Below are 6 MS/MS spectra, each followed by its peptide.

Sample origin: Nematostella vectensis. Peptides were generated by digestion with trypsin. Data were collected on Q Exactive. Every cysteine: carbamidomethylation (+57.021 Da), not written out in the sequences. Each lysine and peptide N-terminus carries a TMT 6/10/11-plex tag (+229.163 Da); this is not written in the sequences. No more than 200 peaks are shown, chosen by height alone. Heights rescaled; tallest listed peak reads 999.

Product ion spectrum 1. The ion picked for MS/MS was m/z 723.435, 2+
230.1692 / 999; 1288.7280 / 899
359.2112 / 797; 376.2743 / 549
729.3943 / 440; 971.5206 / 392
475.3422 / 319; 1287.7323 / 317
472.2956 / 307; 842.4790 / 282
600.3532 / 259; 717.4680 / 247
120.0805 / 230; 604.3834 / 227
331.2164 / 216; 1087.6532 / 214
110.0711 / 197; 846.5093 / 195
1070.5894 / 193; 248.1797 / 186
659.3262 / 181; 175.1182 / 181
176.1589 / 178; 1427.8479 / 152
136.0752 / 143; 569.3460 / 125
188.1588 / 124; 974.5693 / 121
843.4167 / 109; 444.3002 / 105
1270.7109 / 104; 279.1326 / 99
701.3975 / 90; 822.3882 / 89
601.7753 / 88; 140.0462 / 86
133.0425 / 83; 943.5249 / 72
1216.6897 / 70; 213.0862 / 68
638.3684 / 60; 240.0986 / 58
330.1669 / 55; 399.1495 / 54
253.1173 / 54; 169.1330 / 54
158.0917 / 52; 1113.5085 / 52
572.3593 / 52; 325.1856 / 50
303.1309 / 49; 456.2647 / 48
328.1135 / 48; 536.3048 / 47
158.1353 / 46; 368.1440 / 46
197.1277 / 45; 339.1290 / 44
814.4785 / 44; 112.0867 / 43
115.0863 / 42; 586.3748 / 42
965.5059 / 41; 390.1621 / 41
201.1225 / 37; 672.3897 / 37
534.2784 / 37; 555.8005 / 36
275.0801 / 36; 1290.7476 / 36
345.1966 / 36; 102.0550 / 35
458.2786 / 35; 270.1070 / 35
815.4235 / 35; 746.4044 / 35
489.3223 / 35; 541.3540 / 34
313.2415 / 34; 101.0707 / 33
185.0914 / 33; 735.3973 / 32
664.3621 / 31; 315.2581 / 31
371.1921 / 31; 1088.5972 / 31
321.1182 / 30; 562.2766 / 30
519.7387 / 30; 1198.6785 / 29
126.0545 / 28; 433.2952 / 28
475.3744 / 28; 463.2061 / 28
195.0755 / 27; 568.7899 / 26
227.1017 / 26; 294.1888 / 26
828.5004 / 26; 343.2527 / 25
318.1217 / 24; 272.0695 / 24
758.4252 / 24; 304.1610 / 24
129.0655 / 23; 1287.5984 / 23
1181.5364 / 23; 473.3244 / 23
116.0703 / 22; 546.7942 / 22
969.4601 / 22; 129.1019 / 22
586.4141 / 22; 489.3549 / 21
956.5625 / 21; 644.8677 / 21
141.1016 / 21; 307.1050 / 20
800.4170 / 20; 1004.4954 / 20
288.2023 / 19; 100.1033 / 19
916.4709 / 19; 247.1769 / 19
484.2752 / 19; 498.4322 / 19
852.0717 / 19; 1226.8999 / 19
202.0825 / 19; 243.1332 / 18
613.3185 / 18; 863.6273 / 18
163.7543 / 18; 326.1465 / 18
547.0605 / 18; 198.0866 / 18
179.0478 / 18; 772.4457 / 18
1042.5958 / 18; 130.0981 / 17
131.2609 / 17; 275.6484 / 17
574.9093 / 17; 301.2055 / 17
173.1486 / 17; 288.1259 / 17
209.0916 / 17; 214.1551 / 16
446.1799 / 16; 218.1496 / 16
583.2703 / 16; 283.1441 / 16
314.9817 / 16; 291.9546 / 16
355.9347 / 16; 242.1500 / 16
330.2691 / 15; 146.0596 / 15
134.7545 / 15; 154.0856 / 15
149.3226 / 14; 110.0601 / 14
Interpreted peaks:
y1 +K	376.2743
y2 +V	475.3422
y3 +E	604.3834
y4 +L	717.4680
y5 +E	846.5093
y6 +Q	974.5693
y7 +L	1087.6532
b1 +E	359.2112
b2 +L	472.2956
b3 +Q	600.3532
b4 +E	729.3943
b5 +L	842.4790
b6 +E	971.5206
b7 +V	1070.5894
y3-18	586.3748
y5-18	828.5004
y6-18	956.5625
a1	331.2164
a2	444.3002
a3	572.3593
a4	701.3975
a5	814.4785
a6	943.5249
a7	1042.5958
int LQ-28	214.1551
int LQ	242.1500
int EL	243.1332
int LQE	371.1921
int LQEL	484.2752
Q immonium	101.0707
E immonium	102.0550
intact tag	230.1692
Peptide: ELQELEVK
How sure: 0.99

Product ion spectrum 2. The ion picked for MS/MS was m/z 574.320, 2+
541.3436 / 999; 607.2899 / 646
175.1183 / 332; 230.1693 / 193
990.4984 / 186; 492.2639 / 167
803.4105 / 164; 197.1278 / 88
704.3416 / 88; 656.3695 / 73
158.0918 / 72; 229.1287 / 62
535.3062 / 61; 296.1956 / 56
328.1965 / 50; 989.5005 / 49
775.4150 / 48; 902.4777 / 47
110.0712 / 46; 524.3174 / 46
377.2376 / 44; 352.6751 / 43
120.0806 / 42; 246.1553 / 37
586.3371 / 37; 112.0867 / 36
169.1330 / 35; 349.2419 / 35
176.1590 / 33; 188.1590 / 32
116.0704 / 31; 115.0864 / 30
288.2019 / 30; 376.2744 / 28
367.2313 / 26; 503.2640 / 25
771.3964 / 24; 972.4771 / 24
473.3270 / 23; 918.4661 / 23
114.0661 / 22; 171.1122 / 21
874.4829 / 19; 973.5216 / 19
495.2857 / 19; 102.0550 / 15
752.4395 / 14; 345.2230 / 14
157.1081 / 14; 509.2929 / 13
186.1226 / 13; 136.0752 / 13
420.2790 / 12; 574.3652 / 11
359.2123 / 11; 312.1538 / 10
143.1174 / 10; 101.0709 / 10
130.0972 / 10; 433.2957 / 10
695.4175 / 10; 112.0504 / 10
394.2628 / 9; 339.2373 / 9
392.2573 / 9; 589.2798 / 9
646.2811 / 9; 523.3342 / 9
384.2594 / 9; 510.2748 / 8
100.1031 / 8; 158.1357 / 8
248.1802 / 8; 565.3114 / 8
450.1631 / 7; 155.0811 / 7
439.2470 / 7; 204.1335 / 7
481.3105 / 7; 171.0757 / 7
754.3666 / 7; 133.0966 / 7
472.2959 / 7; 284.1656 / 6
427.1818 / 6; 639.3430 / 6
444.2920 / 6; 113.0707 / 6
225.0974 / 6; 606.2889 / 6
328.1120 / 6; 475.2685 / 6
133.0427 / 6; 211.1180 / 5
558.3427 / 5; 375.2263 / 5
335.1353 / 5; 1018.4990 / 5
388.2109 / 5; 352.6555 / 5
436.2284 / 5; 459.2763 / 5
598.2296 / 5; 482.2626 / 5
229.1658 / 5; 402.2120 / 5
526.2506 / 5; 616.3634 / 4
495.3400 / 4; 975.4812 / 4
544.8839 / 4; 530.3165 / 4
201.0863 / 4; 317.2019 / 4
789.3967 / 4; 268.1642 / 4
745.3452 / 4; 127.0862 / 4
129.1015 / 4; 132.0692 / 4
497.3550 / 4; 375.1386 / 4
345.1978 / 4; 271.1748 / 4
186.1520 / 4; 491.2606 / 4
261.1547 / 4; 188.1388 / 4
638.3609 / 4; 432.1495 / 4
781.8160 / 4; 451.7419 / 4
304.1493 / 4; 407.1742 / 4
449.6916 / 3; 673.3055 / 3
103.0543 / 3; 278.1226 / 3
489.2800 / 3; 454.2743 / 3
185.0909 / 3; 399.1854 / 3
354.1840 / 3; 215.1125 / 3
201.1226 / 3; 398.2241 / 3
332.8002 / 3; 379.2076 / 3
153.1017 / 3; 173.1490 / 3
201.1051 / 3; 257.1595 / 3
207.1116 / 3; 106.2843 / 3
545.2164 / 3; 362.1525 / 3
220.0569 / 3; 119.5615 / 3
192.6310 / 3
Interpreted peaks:
y1 +R	175.1183
y2 +A	246.1553
y3 +V	345.2230
y4 +V	444.2920
y5 +P	541.3436
y5^2+	271.1748
y6 +D	656.3695
y7 +D	771.3964
b1 +F	377.2376
b2 +D	492.2639
b3 +D	607.2899
b4 +P	704.3416
b5 +V	803.4105
b6 +V	902.4777
b7 +A	973.5216
y1-18	157.1081
y1-17	158.0918
y2-17	229.1287
y3-17	328.1965
y5-17	524.3174
y6-18	638.3609
y6-17	639.3430
y7-17	754.3666
b3-18	589.2798
a1	349.2419
a5	775.4150
a6	874.4829
p-18^2+	565.3114
int VA-28	143.1174
int PV-28	169.1330
int VA	171.1122
int PV	197.1278
int PVV	296.1956
int DPV	312.1538
int DDP	328.1120
int PVVA	367.2313
int DDPV	427.1818
R-17 immonium	112.0867
F immonium	120.0806
intact tag	230.1693
Peptide: FDDPVVAR
How sure: 0.99

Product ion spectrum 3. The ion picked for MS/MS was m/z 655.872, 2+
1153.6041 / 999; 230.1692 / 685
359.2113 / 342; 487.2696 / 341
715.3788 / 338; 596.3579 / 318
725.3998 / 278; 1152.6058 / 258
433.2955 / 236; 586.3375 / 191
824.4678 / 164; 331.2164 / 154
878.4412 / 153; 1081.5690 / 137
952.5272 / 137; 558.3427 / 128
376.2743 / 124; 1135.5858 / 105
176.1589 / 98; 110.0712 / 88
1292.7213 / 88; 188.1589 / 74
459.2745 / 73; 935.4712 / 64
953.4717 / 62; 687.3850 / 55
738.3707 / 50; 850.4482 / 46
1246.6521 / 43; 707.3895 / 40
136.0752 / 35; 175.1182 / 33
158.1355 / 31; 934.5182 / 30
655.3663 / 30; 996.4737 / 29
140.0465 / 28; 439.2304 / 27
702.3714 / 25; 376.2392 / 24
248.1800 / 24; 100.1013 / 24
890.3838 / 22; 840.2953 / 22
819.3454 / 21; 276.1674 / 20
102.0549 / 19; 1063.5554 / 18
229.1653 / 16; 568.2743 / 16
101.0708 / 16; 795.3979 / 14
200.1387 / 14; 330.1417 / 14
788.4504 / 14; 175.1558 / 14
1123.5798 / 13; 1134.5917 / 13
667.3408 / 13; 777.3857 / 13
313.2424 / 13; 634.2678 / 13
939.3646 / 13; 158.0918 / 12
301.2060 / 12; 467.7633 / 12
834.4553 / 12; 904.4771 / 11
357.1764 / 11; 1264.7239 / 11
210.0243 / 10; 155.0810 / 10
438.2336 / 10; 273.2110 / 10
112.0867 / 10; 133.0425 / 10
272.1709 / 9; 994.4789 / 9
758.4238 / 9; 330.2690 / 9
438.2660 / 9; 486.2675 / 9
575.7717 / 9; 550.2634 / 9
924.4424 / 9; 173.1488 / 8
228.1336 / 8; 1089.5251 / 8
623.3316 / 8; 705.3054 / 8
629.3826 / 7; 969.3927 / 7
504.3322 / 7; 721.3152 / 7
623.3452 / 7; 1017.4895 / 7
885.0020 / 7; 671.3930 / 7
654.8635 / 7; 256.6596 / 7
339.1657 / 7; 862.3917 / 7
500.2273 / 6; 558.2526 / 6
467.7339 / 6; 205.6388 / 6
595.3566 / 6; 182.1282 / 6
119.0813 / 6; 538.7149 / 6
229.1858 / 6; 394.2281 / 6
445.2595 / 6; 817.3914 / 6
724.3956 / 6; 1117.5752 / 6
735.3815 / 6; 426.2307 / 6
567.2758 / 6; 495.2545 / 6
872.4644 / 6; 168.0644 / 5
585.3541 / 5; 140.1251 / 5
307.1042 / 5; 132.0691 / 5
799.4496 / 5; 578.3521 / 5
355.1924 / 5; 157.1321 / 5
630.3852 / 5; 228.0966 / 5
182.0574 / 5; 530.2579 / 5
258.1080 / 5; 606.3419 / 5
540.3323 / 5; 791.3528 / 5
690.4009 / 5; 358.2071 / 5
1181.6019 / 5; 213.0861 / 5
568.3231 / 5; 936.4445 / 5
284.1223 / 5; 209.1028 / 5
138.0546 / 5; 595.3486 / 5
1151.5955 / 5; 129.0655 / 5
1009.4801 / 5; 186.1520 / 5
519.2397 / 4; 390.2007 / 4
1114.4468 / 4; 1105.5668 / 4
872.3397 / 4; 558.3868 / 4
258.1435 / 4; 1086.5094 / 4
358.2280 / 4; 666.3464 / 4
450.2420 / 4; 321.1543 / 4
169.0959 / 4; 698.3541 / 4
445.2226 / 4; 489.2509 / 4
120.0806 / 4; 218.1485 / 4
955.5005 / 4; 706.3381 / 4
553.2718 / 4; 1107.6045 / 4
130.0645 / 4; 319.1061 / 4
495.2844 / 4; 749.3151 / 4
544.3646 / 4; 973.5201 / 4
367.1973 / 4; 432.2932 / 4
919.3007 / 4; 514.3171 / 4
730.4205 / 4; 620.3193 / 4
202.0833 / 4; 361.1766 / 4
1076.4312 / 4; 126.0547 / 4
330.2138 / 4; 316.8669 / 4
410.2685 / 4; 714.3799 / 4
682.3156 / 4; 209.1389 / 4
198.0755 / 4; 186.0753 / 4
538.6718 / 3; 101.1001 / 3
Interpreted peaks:
y1 +K	376.2743
y2 +G	433.2955
y3 +Y	596.3579
y4 +E	725.3998
y5 +V	824.4678
y6 +Q	952.5272
b1 +E	359.2113
b2 +Q	487.2696
b3 +V	586.3375
b4 +E	715.3788
b5 +Y	878.4412
b6 +G	935.4712
y3-18	578.3521
y4-18	707.3895
y6-18	934.5182
y6-18^2+	467.7633
b3-18	568.3231
b4-17	698.3541
a1	331.2164
a2	459.2745
a3	558.3427
a4	687.3850
a5	850.4482
int QV-28	200.1387
int QV	228.1336
int QVE-18	339.1657
int QVE	357.1764
Q immonium	101.0708
E immonium	102.0549
Y immonium	136.0752
intact tag	230.1692
Peptide: EQVEYGK
How sure: 0.99

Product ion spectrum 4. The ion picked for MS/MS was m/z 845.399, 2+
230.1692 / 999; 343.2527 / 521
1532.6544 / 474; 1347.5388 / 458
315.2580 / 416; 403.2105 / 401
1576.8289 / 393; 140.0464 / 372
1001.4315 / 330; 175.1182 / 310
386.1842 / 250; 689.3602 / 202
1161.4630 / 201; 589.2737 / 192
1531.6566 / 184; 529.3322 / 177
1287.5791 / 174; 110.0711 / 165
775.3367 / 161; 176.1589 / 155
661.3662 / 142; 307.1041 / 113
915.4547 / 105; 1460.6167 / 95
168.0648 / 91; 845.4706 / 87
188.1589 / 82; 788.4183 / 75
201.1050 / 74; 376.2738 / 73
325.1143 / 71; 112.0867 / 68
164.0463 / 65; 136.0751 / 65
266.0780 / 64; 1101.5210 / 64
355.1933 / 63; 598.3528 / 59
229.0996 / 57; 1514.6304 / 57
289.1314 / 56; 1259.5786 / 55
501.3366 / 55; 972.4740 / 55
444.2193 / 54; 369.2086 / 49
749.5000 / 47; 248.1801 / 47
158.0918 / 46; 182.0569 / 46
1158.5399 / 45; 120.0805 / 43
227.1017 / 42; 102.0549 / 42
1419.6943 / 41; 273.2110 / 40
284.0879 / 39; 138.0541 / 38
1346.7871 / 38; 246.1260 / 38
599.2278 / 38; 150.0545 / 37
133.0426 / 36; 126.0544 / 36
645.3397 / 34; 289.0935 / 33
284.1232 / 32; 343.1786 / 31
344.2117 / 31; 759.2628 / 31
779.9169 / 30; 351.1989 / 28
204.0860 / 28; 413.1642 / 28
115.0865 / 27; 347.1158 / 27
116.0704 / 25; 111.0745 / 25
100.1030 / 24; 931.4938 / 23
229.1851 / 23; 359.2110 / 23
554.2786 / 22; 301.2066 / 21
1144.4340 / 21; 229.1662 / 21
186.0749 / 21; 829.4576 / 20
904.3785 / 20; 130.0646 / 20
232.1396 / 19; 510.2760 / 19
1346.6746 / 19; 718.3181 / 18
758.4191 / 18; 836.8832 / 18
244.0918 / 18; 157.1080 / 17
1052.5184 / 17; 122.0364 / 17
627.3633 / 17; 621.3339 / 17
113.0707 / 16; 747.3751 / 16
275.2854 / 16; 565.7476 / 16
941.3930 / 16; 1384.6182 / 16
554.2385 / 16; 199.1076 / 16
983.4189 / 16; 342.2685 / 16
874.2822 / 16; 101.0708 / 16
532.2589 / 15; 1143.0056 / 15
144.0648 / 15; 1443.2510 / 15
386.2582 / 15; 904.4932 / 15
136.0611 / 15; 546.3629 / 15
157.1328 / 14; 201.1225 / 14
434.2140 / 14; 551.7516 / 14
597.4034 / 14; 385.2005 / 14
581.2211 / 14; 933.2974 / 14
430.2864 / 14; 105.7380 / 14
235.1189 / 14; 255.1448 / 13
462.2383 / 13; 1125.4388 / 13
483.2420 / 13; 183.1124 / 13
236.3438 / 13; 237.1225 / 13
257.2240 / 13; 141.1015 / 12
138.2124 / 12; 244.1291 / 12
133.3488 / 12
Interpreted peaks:
y1 +R	175.1182
y3 +PM	403.2105
y5 +GE	589.2737
y6 +E	718.3181
y7 +G	775.3367
y8 +E	904.3785
y9 +P	1001.4315
y10 +C	1161.4630
y11 +W	1347.5388
b1 +I	343.2527
b2 +W	529.3322
b3 +C	689.3602
b5 +PE	915.4547
b6 +G	972.4740
b7 +E	1101.5210
b8 +G	1158.5399
b9 +E	1287.5791
y1-18	157.1080
y1-17	158.0918
y2-17	289.1314
y3-18	385.2005
y3-17	386.1842
y9-18	983.4189
y10-17	1144.4340
a1	315.2580
a2	501.3366
a3	661.3662
a9	1259.5786
p-17^2+	836.8832
int PE-28	199.1076
int PM-28	201.1050
int PE	227.1017
int PM	229.0996
int GEG	244.0918
int PEG	284.1232
int WC	347.1158
int PEGE	413.1642
int PEGEGE	599.2278
E immonium	102.0549
R-17 immonium	112.0867
C(cam) immonium	133.0426
intact tag	230.1692
Peptide: IWCPEGEGEPMR
How sure: 0.99

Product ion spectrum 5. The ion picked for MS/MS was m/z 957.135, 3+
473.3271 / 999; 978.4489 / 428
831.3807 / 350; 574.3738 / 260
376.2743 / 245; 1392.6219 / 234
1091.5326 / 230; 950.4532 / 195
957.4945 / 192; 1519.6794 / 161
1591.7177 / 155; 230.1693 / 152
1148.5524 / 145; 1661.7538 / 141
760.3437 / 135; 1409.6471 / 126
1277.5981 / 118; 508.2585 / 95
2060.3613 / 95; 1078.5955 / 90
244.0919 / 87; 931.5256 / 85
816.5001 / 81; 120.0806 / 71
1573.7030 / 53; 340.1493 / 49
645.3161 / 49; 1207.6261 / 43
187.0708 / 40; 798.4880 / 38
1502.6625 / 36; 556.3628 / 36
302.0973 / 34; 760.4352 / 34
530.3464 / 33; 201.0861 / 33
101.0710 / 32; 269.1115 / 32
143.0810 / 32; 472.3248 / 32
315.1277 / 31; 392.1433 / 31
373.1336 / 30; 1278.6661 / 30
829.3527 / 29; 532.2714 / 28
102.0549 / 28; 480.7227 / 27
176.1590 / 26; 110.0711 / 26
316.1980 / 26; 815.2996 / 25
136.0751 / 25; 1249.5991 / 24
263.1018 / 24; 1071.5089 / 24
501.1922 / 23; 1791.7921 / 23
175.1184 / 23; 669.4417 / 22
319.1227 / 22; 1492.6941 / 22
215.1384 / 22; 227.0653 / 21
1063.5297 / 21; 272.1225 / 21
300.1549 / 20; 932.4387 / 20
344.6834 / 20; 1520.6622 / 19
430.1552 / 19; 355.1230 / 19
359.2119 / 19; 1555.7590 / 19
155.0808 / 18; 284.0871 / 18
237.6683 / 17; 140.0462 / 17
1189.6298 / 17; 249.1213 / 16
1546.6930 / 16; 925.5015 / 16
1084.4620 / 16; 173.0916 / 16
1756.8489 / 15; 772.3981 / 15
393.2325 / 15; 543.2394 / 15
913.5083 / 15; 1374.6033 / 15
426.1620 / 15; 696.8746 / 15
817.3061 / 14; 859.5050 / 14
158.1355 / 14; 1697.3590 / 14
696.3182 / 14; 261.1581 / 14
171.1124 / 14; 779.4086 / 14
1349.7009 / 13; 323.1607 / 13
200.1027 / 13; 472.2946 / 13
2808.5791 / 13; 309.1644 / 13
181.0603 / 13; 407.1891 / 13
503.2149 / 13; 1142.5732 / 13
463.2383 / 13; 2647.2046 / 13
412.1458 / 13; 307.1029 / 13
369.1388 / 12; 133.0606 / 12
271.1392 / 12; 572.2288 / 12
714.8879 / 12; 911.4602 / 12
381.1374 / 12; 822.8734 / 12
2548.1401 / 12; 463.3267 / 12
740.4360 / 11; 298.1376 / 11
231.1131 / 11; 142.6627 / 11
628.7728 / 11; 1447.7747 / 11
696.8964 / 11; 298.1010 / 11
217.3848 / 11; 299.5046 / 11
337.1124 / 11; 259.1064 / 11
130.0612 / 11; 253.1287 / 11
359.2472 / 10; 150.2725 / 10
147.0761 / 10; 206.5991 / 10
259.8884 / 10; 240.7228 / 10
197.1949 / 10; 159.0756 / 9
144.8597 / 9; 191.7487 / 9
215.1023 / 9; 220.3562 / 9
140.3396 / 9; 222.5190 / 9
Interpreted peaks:
y1 +K	376.2743
y2 +P	473.3271
y3 +T	574.3738
y5 +EL	816.5001
y6 +D	931.5256
y7 +F	1078.5955
y8 +E	1207.6261
y9 +A	1278.6661
y10 +A	1349.7009
b1 +Y	393.2325
b2 +D	508.2585
b3 +H	645.3161
b3^2+	323.1607
b4 +D	760.3437
b5 +A	831.3807
b6 +F	978.4489
b7 +L	1091.5326
b8 +G	1148.5524
b9 +E	1277.5981
b10 +D	1392.6219
b12 +QA	1591.7177
b14 +AE	1791.7921
y1-17	359.2472
y3-18	556.3628
y4-18	669.4417
y5-18	798.4880
y6-18	913.5083
y8-18	1189.6298
b5-18^2+	407.1891
b6-18^2+	480.7227
b10-18	1374.6033
b11-18	1502.6625
b12-18	1573.7030
b13-18^2+	822.8734
a6	950.4532
a9	1249.5991
int AA	143.0810
int DA-28	159.0756
int LG	171.1124
int AE-28	173.0916
int DA	187.0708
int QA	200.1027
int AE	201.0861
int LT	215.1384
int DQ	244.0919
int FL	261.1581
int FD	263.1018
int QAA	271.1392
int AAE	272.1225
int GED-18	284.0871
int LGE	300.1549
int GED	302.0973
int DQA	315.1277
int EDQ-18	355.1230
int EDQ	373.1336
int EFD	392.1433
int GEDQ	430.1552
Q immonium	101.0710
E immonium	102.0549
H immonium	110.0711
F immonium	120.0806
Y immonium	136.0751
intact tag	230.1693
Peptide: YDHDAFLGEDQAAEFDELTPK
How sure: 0.99

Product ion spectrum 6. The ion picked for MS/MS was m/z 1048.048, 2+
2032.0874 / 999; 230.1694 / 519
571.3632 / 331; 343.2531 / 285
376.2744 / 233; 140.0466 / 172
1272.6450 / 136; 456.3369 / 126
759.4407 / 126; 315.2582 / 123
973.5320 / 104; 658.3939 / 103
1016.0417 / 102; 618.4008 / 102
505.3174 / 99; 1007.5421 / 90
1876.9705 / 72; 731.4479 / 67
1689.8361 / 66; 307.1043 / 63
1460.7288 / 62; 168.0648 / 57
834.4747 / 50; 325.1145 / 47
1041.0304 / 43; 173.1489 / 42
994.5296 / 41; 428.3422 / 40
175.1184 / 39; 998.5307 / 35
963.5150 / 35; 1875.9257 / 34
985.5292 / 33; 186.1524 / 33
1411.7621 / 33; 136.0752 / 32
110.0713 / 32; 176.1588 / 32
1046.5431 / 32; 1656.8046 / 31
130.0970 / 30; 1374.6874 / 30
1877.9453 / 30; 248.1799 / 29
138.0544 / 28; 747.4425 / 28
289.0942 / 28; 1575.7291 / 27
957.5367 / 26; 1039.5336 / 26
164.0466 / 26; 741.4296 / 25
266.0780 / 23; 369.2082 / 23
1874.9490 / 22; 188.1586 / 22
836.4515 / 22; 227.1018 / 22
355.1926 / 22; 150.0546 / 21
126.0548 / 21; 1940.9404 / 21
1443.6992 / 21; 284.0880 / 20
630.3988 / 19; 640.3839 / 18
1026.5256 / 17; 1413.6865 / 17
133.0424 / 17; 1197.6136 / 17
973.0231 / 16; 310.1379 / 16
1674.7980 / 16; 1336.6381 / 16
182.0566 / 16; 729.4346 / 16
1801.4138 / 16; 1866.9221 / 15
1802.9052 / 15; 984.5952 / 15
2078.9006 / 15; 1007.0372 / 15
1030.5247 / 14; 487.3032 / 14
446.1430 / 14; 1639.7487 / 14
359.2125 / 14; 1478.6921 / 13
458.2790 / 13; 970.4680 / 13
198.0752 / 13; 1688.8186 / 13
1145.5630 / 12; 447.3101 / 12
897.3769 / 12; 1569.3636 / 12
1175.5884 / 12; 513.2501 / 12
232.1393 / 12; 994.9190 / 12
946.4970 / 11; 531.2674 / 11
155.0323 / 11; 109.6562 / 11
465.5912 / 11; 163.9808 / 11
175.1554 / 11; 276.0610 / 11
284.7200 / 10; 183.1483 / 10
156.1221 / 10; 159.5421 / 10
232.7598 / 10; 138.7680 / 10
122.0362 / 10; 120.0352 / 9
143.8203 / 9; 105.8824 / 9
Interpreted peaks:
y1 +K	376.2744
y2 +E	505.3174
y3 +I	618.4008
y4 +E	747.4425
y5 +S	834.4747
y6 +E	963.5150
y9 +PEM[Oxidation]	1336.6381
y12 +DST	1639.7487
b1 +L	343.2531
b2 +I	456.3369
b3 +D	571.3632
b4 +S	658.3939
b5 +T	759.4407
b7 +PE	985.5292
y2-18	487.3032
y4-18	729.4346
y6-17	946.4970
y8-64	1175.5884
y9-64	1272.6450
y11-64	1460.7288
b4-18	640.3839
b5-18	741.4296
b9-64	1197.6136
b11-64	1413.6865
a1	315.2582
a2	428.3422
a4	630.3988
a5	731.4479
a7	957.5367
p-64^2+	1016.0417
p-17^2+	1039.5336
intact tag	230.1694
Peptide: LIDSTPEM[Oxidation]ESEIEK
How sure: 0.99